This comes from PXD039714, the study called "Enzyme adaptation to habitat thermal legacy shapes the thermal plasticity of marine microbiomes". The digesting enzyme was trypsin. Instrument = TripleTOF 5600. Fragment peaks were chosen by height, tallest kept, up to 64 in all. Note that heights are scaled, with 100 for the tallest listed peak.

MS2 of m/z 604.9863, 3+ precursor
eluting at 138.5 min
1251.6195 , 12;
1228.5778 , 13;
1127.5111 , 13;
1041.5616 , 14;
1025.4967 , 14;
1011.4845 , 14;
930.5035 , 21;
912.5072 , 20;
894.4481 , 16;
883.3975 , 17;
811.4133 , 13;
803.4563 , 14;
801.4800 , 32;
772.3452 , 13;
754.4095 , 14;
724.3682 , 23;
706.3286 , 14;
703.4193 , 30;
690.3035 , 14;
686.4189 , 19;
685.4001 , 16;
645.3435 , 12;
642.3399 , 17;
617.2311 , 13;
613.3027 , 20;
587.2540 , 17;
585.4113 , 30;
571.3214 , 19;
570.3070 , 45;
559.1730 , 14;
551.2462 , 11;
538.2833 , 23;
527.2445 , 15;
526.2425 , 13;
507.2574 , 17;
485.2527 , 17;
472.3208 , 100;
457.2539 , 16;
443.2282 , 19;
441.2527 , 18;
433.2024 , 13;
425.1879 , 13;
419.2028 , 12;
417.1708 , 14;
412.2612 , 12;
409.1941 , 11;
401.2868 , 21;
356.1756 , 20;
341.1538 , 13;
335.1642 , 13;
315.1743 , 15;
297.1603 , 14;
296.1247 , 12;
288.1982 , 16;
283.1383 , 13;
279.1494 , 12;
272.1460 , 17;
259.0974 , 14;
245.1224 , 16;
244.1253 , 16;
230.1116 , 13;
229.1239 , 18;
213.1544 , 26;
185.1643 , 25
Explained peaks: y2 +LR at 288.1982, y3 +I at 401.2868, y4 +A at 472.3208, y5 +I at 585.4113, y7 +DT at 801.4800, b5 at 570.3070, b7 +PS at 754.4095, b10 +EED at 1127.5111, b11 +T at 1228.5778, y8-H2O at 912.5072, y8-NH3^2+ at 457.2539, y9-H2O at 1041.5616, a2 at 185.1643
First choice: VLVEEPSEEDTIAILR (prob. 0.90)
PTMs: none
Observed mass: 1811.937 Da